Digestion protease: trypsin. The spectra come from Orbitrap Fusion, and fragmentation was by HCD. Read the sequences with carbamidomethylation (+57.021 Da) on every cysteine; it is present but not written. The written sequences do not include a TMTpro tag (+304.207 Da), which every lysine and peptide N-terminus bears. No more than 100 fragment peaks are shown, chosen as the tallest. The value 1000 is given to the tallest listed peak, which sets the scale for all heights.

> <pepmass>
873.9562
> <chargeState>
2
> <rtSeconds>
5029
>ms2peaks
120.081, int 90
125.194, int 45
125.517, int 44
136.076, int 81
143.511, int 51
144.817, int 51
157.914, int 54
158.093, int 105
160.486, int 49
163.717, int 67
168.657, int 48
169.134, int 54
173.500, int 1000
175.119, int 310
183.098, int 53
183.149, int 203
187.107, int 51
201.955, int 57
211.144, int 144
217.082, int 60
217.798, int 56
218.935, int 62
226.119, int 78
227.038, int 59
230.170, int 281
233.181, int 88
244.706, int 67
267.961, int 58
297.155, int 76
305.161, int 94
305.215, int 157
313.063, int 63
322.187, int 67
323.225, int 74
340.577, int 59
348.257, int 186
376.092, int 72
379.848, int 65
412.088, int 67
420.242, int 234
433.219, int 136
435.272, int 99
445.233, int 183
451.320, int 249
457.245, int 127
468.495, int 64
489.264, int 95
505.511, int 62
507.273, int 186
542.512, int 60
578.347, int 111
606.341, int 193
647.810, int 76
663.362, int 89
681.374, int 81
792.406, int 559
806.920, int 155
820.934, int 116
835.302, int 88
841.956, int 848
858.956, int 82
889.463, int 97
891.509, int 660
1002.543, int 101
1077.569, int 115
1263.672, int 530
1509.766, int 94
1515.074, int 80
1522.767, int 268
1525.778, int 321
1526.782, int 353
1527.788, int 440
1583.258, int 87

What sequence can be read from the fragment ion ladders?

The uncharged mass of the precursor at m/z 873.9562 (2+) is 1745.898 Da.

y fragments, read from the C-terminus, starting with one water and one proton (19.018):
y1 175.119: +156.101 = R
y2 322.187: +147.068 = F
y3 435.272: +113.085 = L/I
Subtracting the last y ion from MH+: 1311.63 = an unread stretch

b ions: N-terminus first, starting mass one proton (1.007):
b1 420.242: +419.235 = D with the terminal +304.21
b2 507.273: +87.031 = S
b3 606.341: +99.068 = V
b4 663.362: +57.021 = G
b5 792.406: +129.044 = E
b6 889.463: +97.057 = P
b7 1002.543: +113.080 = L/I

Between the cleavages of b 1002.543 and y 435.272, by the precursor mass: 310.10 = a gap that could be M(+15.99) + Y

Reading, N- to C-terminus: DSVGEPL[gap 310.10]LFR (unresolved stretches are given as masses). L stands for leucine or isoleucine, which have the same mass.

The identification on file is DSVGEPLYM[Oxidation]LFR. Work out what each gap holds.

The gap of 310.10 is YM[Oxidation], calculated 310.099.
Whole peptide: calculated 1745.898 Da, measured 1745.898.

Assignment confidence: firm
Annotation:
- 120.081: immonium F
- 136.076: immonium Y
- 158.093: y1-NH3
- 175.119: y1
- 305.161: y2-NH3
- 305.215: tag ion
- 322.187: y2
- 420.242: b1
- 435.272: y3
- 489.264: b2-H2O
- 507.273: b2
- 578.347: a3
- 606.341: b3
- 663.362: b4
- 681.374: y5-CH4SO
- 792.406: b5
- 841.956: p-CH4SO²⁺
- 889.463: b6
- 891.509: y7-CH4SO
- 1002.543: b7
- 1077.569: y9-CH4SO
- 1263.672: y11-CH4SO